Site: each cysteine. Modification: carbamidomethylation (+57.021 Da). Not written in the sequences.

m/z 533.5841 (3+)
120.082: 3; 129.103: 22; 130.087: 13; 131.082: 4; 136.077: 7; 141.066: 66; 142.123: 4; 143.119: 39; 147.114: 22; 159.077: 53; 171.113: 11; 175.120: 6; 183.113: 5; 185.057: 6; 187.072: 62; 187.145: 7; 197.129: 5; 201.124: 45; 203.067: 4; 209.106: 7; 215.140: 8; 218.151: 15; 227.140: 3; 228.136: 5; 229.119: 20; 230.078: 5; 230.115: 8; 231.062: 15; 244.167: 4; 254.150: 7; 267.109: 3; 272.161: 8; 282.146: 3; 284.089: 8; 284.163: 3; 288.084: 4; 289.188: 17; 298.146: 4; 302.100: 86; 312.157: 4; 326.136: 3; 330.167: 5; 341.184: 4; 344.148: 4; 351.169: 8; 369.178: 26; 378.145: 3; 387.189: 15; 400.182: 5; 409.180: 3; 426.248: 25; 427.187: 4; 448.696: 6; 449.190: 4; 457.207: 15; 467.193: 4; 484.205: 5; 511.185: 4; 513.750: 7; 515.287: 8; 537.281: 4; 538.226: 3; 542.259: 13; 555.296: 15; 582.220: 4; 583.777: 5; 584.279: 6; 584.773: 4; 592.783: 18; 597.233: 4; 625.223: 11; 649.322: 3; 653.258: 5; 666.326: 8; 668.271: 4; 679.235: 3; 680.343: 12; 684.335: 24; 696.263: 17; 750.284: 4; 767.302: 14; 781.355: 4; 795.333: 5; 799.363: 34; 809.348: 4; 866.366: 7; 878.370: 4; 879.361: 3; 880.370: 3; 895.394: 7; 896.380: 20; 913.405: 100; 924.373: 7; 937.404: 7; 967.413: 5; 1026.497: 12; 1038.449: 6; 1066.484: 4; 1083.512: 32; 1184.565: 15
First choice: ADDLTGINDEEHAAK
Conf.: 99%
Modifications: none
Share of listed intensity explained: 72%
Neutral mass: 1597.730 Da
Peak labels: y1 147.114 | y2 218.151 | y3 289.188 | y4 426.248 | y5 555.296 | y6 684.335 | y7 799.363 | y7^2 400.182 | y8 913.405 | y8^2 457.207 | y9 1026.497 | y9^2 513.750 | y10 1083.512 | y10^2 542.259 | y11 1184.565 | y11^2 592.783 | y12^2 649.322 | b2 187.072 | b3 302.100 | y1-18 129.103 | y1-17 130.087 | y2-17 201.124 | y3-17 272.161 | y5-18 537.281 | y6-18 666.326 | y7-18 781.355 | y8-18 895.394 | y8-17 896.380 | y8-17^2 448.696 | y10-17 1066.484 | y11-18^2 583.777 | b3-18 284.089 | a2 159.077 | internal-GI-28 143.119 | internal-GI 171.113 | internal-LT-28 187.145 | internal-LT-18 197.129 | internal-DD-28 203.067 | internal-HA 209.106 | internal-LT 215.140 | internal-IN 228.136 | internal-DL 229.119 | internal-ND 230.078 | internal-DD 231.062 | internal-EH 267.109 | internal-DLT-18 312.157 | internal-DLT 330.167 | internal-DDL 344.148 | internal-DLTG 387.189 | internal-EEHA 467.193 | y11-18^2 isotope 584.279

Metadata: This one is from Arabidopsis thaliana. Soluble proteins from ground 6 DAS seedlings in HEPES buffer, short SDS-PAGE, in-gel trypsin digestion; nanoLC on a 40 cm C18 column, 60 min gradient, Q Exactive HF DDA (top 30). Recorded for this sample: strain: Col-0; genotype: wild type; material: seedlings (cotyledons); treatment: none (no lincomycin); time: 6 days after sowing; extract: soluble protein fraction. Protease used: trypsin.